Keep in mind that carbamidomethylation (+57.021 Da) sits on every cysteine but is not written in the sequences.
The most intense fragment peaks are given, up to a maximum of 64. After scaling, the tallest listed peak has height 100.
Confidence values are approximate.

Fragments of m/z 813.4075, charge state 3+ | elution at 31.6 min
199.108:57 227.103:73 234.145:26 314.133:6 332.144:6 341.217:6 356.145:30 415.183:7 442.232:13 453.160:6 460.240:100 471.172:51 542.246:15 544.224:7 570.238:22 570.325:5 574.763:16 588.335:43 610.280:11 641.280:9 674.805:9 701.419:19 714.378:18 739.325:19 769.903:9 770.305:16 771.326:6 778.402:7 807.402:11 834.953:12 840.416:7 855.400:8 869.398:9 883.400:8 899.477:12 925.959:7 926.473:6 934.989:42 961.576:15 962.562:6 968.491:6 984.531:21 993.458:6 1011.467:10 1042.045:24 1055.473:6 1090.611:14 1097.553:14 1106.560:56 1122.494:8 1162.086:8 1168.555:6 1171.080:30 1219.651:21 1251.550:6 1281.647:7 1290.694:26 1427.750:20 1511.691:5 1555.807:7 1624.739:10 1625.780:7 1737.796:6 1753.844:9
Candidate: PEEDVAEIQHAEEFLIKPESK
Confidence: firm, 99%
Chemical formula: C108H168N26O38; Precursor mass error: -0.3 ppm; Matched intensity: 88%; From protein: H/ACA ribonucleoprotein complex subunit DKC1 (DKC1, O60832); Protein positions: 23-43; Organism: Homo sapiens; Neutral mass: 2437.201 Da
Fragment ions: 199.11 (a2), 227.10 (b2), 234.15 (y2), 314.13 (int PES), 356.15 (b3), 415.18 (int EDVA), 442.23 (y4-H2O), 453.16 (b4-H2O), 460.24 (y4), 471.17 (b4), 542.25 (a5), 570.24 (b5), 570.33 (y5-H2O), 574.76 (b10 2+), 588.34 (y5), 610.28 (b11 2+), 641.28 (b6), 674.81 (b12 2+), 701.42 (y6), 714.38 (y12 2+), 739.33 (b13 2+), 769.90 (y13-NH3 2+), 778.40 (y13 2+), 807.40 (parent-H2O 3+), 834.95 (y14 2+), 869.40 (b15 2+), 883.40 (b8), 899.48 (y15 2+), 925.96 (b16 2+), 926.47 (y16-NH3 2+), 934.99 (y16 2+), 961.58 (y8), 984.53 (y17 2+), 993.46 (b9-H2O), 1011.47 (b9), 1042.05 (y18 2+), 1090.61 (y9), 1097.55 (y19-H2O 2+), 1106.56 (y19 2+), 1162.09 (y20-H2O 2+), 1171.08 (y20 2+), 1219.65 (y10), 1290.69 (y11), 1427.75 (y12), 1555.81 (y13), 1737.80 (b15)

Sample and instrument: Organism: Homo sapiens. Experimental condition: run type: fraction series; strain: Hep3B; material: cells; health: hepatocellular carcinoma; method: Q Exactive, data-dependent LC-MS/MS; fraction: fraction 23. Fragmentation type: HCD.